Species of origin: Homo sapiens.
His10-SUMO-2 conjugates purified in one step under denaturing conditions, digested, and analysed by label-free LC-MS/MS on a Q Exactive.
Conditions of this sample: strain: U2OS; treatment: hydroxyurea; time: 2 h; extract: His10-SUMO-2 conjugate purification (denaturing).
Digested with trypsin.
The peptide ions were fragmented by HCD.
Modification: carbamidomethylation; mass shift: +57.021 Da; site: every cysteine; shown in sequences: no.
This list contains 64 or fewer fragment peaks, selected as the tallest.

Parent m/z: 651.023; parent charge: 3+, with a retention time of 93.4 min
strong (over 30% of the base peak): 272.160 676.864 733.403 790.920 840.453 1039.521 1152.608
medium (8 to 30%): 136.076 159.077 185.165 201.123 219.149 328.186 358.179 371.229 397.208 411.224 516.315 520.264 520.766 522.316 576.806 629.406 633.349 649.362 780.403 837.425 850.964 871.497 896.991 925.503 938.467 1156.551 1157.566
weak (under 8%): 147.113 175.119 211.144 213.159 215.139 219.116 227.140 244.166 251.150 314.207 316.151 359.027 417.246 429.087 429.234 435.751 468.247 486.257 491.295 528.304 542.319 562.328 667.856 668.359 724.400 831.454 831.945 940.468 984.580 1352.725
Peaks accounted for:
- y1, 147.113
- b2, 159.077
- internal IV-CO, 185.165
- internal IS, 201.123
- internal IV, 213.159
- internal LT, 215.139
- a3, 244.166
- b3, 272.160
- internal ISI, 314.207
- internal DIS, 316.151
- internal IVD, 328.186
- b4, 371.229
- internal DISI, 429.234
- b5-H2O, 468.247
- b5, 486.257
- y4, 491.295
- y10 2+, 520.264
- y10 2+ M+1, 520.766
- y5, 562.328
- y11 2+, 576.806
- y12 2+, 633.349
- y6, 649.362
- y13-H2O 2+, 667.856
- b7-H2O, 668.359
- y13 2+, 676.864
- y14-H2O 2+, 724.400
- y14 2+, 733.403
- y7, 780.403
- y15 2+, 790.920
- y16-H2O 2+, 831.454
- y16-NH3 2+, 831.945
- y8, 837.425
- y16 2+, 840.453
- y17 2+, 896.991
- y18 2+, 925.503
- y9, 938.467
- y10, 1039.521
- y11, 1152.608
- y13, 1352.725
Shortlist:
1) TGIVDISILTTGMSATSRK (99%)
Modified residues: none
Chemical formula: C82H147N23O29S
Theoretical neutral mass: 1950.0456 Da
Intensity explained: 77%
Stretches of unproven order: T16-R18